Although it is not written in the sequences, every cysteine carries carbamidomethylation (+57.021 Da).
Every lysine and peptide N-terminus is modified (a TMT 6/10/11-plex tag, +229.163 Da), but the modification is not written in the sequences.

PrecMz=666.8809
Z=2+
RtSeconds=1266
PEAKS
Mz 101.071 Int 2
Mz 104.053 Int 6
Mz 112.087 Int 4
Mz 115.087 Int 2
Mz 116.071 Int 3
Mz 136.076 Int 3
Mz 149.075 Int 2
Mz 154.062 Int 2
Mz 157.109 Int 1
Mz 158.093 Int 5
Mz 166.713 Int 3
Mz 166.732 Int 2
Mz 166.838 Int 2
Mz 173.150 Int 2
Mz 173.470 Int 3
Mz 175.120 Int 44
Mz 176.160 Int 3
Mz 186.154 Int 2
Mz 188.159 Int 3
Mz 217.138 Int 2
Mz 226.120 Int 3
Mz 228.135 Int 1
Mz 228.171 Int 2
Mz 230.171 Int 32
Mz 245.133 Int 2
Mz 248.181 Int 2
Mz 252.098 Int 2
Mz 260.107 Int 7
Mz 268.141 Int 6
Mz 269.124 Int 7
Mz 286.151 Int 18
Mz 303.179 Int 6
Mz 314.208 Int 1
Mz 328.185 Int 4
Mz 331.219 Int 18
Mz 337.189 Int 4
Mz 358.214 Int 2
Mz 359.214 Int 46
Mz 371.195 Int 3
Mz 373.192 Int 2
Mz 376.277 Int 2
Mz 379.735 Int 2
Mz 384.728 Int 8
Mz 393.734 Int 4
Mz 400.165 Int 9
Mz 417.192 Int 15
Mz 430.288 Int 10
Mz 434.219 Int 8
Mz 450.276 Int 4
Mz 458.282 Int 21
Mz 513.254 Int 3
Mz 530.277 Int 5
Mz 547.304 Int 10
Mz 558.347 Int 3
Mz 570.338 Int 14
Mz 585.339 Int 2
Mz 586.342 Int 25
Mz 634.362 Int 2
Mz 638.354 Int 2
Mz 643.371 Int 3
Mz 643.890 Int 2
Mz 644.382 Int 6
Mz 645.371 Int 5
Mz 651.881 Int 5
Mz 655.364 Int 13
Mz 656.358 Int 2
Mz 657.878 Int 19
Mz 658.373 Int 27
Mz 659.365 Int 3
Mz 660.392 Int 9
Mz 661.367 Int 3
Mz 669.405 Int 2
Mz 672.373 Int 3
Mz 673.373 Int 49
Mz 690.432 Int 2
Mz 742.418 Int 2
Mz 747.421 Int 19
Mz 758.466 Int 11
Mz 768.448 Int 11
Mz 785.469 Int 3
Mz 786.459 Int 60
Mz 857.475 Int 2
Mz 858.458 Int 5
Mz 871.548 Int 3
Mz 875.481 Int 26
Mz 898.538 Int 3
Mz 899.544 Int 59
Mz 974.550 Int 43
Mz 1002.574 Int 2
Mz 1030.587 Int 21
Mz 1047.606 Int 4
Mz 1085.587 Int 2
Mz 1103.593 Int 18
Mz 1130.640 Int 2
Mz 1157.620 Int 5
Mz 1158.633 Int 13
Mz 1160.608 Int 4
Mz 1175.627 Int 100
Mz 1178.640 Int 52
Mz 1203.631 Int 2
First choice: EVQSILMQR (prob. 0.99)
Mods: only the fixed ones
Monoisotopic mass: 1331.7434 Da
Matched intensity: 66%
Bonds covered: 8 of 8
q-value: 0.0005
From protein: 40S ribosomal protein S4 (CHLRE_06g308250v5, A8IMP6)
Location: 60-68
Protein's organism: Chlamydomonas reinhardtii
Measured neutral mass: 1331.747 Da
Order taken from the database: none
Ion assignments:
786.459,b5+
899.544,b6+
673.373,b4+
359.214,b1+
175.120,y1+
974.550,y8+
230.171,intact tag
658.373,prec-NH3++
875.481,y7+
586.342,b3+
458.282,b2+
1030.587,b7+
657.878,prec-H2O++
747.421,y6+
286.151,y2-NH3+
331.219,a1+
417.192,y3-NH3+
655.364,b4-H2O+
1158.633,b8+
758.466,a5+
768.448,b5-H2O+
547.304,y4+
430.288,a2+
660.392,y5+
434.219,y3+
260.107,int(MQ)
303.179,y2+
104.053,immonium M
158.093,y1-NH3+
530.277,y4-NH3+
858.458,y7-NH3+
112.087,immonium R-NH3
558.347,a3+
871.548,a6+
857.475,y7-H2O+
358.214,int(ILM)
217.138,int(LM-CO)
245.133,int(LM)
373.192,int(LMQ)
101.071,immonium Q
228.135,int(VQ)
157.109,y1-H2O+
314.208,int(SIL)

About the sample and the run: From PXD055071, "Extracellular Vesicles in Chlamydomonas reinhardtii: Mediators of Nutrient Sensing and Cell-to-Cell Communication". The sample comes from Chlamydomonas reinhardtii. The sample: material: extracellular vesicles from culture medium. The sample was digested using trypsin. Note that the data were acquired on Orbitrap Fusion with HCD fragmentation.